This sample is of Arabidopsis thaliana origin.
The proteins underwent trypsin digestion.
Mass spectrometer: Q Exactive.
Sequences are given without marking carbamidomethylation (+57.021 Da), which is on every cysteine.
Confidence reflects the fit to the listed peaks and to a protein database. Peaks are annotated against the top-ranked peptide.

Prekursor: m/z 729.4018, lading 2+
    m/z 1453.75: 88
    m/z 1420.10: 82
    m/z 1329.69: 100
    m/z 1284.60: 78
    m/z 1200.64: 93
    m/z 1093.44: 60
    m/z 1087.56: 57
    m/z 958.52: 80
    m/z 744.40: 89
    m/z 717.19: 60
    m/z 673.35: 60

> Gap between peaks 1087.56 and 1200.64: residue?
They sit 113.08 apart, and that matches leucine or isoleucine (L/I) (residue mass 113.08).

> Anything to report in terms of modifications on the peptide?
No, none.

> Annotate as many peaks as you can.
{"673.35": "y6", "744.40": "y7 +A", "958.52": "y9 +TL", "1087.56": "y10 +E", "1200.64": "y11 +I", "1329.69": "y12 +E"}

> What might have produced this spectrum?
KEIETLAAENLAR, probability 99%

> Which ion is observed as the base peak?
The ion y12 accounts for m/z 1329.69: the last 12 residues (EIETLAAENLAR), charge 1+.

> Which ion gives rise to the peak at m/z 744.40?
What appears at m/z 744.40 is y7, namely the last 7 residues (AAENLAR), charge 1+.

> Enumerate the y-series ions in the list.
y6, y7, y9, y10, y11 and y12.